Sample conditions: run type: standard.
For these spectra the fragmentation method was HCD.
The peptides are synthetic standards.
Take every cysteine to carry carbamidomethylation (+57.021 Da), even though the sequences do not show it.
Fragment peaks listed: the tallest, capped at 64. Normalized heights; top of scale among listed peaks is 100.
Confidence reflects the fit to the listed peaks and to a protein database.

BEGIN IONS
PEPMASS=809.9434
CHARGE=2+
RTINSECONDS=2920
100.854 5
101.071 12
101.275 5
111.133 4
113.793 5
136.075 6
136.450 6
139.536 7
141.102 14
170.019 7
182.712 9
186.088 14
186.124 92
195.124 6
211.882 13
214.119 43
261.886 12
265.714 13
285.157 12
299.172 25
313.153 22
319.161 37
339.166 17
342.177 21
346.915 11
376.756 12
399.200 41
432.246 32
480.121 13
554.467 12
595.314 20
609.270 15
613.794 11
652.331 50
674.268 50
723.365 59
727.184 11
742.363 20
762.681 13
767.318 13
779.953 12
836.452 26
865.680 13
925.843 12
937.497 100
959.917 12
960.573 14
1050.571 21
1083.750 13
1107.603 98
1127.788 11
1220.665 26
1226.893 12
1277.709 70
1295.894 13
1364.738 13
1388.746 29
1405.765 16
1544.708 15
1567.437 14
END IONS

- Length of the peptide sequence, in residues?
  The peptide has 16 residues.

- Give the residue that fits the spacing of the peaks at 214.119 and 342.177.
  A difference of 128.058 is observed; it matches glutamine (Q), residue mass 128.059.

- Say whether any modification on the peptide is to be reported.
  The answer is no.

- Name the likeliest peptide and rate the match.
  1. NVQGLGITIAGYIGDK [very strong]

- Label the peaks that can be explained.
  - immonium Q, 101.071
- immonium Y, 136.075
- internal-QG, 186.088
- a2, 186.124
- b2, 214.119
- internal-VQG, 285.157
- internal-QGL, 299.172
- y3, 319.161
- b3, 342.177
- b4, 399.200
- y4, 432.246
- y5, 595.314
- y6, 652.331
- y7, 723.365
- y8, 836.452
- y9, 937.497
- y10, 1050.571
- y11, 1107.603
- y13, 1277.709
- y14-NH3, 1388.746
- y14, 1405.765